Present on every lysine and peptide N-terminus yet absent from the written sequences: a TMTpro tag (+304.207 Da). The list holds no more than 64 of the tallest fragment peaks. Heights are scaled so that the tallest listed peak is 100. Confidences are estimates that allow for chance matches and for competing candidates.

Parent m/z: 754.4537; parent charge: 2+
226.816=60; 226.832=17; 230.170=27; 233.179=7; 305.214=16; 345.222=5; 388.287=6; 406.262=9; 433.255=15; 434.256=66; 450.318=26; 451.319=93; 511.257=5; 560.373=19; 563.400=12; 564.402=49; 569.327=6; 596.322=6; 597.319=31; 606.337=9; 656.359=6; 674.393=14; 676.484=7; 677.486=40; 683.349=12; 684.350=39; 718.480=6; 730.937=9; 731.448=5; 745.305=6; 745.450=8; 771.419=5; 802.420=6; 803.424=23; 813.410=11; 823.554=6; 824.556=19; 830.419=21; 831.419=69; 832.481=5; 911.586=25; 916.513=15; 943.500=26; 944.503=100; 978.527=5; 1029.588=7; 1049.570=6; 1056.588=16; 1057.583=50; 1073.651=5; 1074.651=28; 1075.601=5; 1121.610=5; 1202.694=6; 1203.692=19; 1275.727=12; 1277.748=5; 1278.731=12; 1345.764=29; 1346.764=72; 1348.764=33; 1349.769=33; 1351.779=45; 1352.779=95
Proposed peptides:
1. EYSFLIK, 0.99
Modifications: only the fixed ones
Molecular formula: C60[13C]14H116N10[15N]4O18
Share of listed intensity explained: 49%
Neutral mass: 1506.893 Da
Residues whose order the peaks leave open: none
Assigned peaks: 305.214 = tag ion; 406.262 = a1; 434.256 = b1; 451.319 = y1; 511.257 = int(YSFL); 564.402 = y2; 569.327 = a2; 597.319 = b2; 656.359 = a3; 677.486 = y3; 684.350 = b3; 745.450 = precursor-H2O^2+; 803.424 = a4; 813.410 = b4-H2O; 824.556 = y4; 831.419 = b4; 911.586 = y5; 916.513 = a5; 944.503 = b5; 1029.588 = a6; 1057.583 = b6; 1074.651 = y6

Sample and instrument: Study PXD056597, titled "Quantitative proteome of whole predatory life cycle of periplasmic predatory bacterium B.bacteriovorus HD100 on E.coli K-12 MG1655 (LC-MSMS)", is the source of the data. The sample was taken from Bdellovibrio bacteriovorus HD100. Sample conditions: strain: HD100 and K-12 MG1655; material: cell pellet; genotype: wild type; medium: Ca/HEPES buffer. Digested with trypsin. The mass spectrometer used for acquisition was Orbitrap Fusion Lumos.